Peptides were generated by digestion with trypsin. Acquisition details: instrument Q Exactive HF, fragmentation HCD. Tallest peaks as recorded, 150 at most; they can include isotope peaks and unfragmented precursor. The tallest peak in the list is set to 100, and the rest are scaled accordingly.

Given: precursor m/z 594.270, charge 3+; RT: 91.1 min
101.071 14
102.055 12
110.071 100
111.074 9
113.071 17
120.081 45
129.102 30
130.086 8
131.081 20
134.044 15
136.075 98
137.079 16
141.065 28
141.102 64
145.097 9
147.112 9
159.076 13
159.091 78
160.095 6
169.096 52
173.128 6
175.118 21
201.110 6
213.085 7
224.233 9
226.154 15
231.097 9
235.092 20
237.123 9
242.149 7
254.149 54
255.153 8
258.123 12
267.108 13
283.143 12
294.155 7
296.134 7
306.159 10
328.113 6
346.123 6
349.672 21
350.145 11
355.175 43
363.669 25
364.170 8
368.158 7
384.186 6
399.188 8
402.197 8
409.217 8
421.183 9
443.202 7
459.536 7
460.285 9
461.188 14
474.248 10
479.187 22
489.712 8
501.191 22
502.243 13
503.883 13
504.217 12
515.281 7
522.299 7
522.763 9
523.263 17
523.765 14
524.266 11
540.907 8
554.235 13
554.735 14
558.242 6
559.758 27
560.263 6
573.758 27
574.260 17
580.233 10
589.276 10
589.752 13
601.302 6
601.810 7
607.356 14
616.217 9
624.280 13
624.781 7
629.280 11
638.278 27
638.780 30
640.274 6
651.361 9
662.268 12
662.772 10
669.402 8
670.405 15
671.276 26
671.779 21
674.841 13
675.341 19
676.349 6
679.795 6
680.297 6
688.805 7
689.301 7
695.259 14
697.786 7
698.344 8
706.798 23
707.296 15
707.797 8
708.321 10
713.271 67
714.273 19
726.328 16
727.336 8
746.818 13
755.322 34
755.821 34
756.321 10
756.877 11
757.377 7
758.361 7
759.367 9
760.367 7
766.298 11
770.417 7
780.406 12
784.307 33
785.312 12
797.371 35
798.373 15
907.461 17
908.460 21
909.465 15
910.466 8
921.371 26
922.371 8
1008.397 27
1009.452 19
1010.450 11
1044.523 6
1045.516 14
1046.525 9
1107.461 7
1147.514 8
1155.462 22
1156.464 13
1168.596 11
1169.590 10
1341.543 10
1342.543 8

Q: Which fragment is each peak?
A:
102.06,E immonium
110.07,H immonium
111.07,H immonium isotope
120.08,F immonium
131.08,a2
134.04,y1
141.07,b2-H2O
159.08,b2
159.09,W immonium
160.10,W immonium isotope
235.09,y2
254.15,b3-H2O
255.15,b3-H2O isotope
296.13,internal SHA
346.12,y3-H2O
350.15,internal PDH
355.18,internal PAW
368.16,internal HET
421.18,internal WFS
443.20,internal FSHA
461.19,y8^2+
479.19,internal PDHE
501.19,y4
502.24,internal PAWF
503.88,y13^3+
504.22,y13^3+ isotope
558.24,internal WFSH
580.23,internal PDHET
589.28,internal PAWFS
616.22,y5
662.27,y11-H2O^2+
662.77,y11-H2O^2+ isotope
671.28,y11^2+
671.78,y11^2+ isotope
695.26,y6-H2O
697.79,y12-H2O^2+
706.80,y12^2+
707.30,y12^2+ isotope
707.80,y12^2+ 2nd isotope
713.27,y6
714.27,y6 isotope
726.33,internal PAWFSH
727.34,internal PAWFSH isotope
755.32,y13^2+
755.82,y13^2+ isotope
756.32,y13^2+ 2nd isotope
766.30,y7-H2O
784.31,y7
785.31,y7 isotope
921.37,y8
922.37,y8 isotope
1008.40,y9
1155.46,y10
1156.46,y10 isotope
1341.54,y11
1342.54,y11 isotope

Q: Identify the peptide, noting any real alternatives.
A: GTIPAWFSHAPDHETD [0.99]